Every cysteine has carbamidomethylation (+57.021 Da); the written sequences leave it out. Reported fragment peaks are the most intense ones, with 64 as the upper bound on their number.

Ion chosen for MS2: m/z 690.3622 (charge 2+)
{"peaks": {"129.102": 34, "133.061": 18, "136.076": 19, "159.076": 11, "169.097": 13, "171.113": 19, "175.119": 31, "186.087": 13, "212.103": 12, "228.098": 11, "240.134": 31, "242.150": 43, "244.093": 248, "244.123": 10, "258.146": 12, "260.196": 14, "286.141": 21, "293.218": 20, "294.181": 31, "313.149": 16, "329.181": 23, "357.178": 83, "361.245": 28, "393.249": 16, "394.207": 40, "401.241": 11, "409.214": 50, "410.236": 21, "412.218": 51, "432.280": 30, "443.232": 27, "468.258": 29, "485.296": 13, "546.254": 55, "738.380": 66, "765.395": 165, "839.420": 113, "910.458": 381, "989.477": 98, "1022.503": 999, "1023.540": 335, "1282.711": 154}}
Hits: {"DQILATSNKDFK": "very high, 99%"}
Elemental formula: C60H98N16O21 | Matched intensity: 40% | Cleavages seen: 7 of 11 | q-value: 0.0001 | Protein match: Peptidase M16C associated domain-containing protein (CHLRE_01g020918v5, A0A2K3E651) | Species: Chlamydomonas reinhardtii | Measured neutral mass: 1378.710 Da
Assigned peaks: 910.458 y8; 1023.540 y9; 244.093 b2; 839.420 y7; 357.178 b3; 738.380 y6; 409.214 y3; 129.102 y1-H2O; 294.181 y2; 329.181 a3

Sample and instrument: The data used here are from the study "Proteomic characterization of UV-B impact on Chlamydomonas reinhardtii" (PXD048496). Biological source: Chlamydomonas reinhardtii. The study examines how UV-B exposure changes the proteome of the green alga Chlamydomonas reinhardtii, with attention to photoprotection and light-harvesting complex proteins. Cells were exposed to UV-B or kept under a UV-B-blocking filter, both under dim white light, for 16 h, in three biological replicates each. Sample details: material: cells, membrane-enriched pellet; treatment: UV-B; time: 16 h; medium: High Salt Medium. Proteins were digested with trypsin. Data acquired on Q Exactive HF.